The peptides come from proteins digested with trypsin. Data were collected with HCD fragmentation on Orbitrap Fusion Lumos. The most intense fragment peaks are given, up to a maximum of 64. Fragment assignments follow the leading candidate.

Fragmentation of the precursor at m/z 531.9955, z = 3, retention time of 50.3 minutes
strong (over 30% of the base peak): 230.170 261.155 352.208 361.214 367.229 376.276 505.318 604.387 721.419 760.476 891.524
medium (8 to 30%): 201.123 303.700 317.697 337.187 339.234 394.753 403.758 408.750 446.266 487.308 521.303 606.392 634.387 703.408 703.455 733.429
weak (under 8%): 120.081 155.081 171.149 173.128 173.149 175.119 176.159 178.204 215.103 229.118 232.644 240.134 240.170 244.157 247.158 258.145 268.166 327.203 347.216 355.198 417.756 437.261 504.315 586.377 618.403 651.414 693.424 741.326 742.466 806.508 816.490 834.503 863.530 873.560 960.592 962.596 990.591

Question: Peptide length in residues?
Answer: A total of 11 residues.

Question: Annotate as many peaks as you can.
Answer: y1+ +K(+229.16) 376.28, y2+ +E 505.32, y3+ +V 604.39, y4+ +V 703.46, y5+ +G 760.48, y6+ +I 873.56, y7+ +S 960.59, b1+ +(+229.16)-H 367.23, b2++ +P 232.64, b3+ +G 521.30, b3++ 261.16, b4+ +L 634.39, b4++ 317.70, b5+ +S 721.42, b5++ 361.21, b6+ +I 834.50, b6++ 417.76, b7+ +G 891.52, b7++ 446.27, b8+ +V 990.59, y2-H2O+ 487.31, y2-H2O++ 244.16, y3-H2O+ 586.38, y5-H2O+ 742.47, b5-H2O+ 703.41, b5-H2O++ 352.21, b6-H2O+ 816.49, b6-H2O++ 408.75, b7-H2O++ 437.26, a1+ 339.23, a4+ 606.39, a5+ 693.42, a6+ 806.51, a7+ 863.53, a8+ 962.60, PG internal 155.08, LS-CO internal 173.13, LS internal 201.12, VE internal 229.12, GLS-H2O internal 240.13, GLS internal 258.15, PGL internal 268.17, PGLS internal 355.20, tag ion 230.17

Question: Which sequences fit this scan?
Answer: (+229.16)-HPGLSIGVVEK(+229.16) [secure]

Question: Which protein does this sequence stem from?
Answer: L-2-hydroxyglutarate dehydrogenase, mitochondrial (L2hgdh, Q91YP0), residues 72 to 82.